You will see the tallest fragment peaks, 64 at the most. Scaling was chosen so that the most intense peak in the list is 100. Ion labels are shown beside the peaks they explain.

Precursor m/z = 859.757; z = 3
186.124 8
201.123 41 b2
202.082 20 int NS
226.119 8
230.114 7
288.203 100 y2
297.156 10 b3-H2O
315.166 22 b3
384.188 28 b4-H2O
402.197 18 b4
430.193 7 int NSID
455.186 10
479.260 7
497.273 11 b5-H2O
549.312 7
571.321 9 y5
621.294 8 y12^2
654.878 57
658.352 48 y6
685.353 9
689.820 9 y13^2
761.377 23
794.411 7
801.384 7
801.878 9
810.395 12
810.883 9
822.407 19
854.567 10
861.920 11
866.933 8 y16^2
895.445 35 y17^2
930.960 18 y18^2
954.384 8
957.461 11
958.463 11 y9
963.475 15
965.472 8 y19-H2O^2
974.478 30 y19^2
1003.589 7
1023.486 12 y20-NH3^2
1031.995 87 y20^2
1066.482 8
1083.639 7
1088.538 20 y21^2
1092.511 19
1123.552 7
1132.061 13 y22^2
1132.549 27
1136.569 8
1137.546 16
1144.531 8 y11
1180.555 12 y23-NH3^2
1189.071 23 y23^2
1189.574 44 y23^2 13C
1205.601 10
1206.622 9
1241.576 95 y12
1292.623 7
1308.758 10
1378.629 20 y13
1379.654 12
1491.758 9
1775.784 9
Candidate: TVNSIDSAGIQLHPGENADSPADIR
Probability: 99%
Modifications: none; Molecular formula: C107H173N33O41; Monoisotopic mass: 2576.2467 Da; Explained intensity: 65%; Bonds covered: 15 of 24; Protein match: Transcription factor Sp3 (SP3, Q02447); Protein's organism: Homo sapiens; Observed mass: 2576.249 Da

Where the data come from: Source organism: Homo sapiens. Conditions of this sample: material: peripheral blood mononuclear cell nuclear extract; treatment: none (nuclear proteome); extract: nuclear extract, FASP digest; method: label-free, SAX fractionation; fraction: SAX pH 11. The fragmentation method was HCD.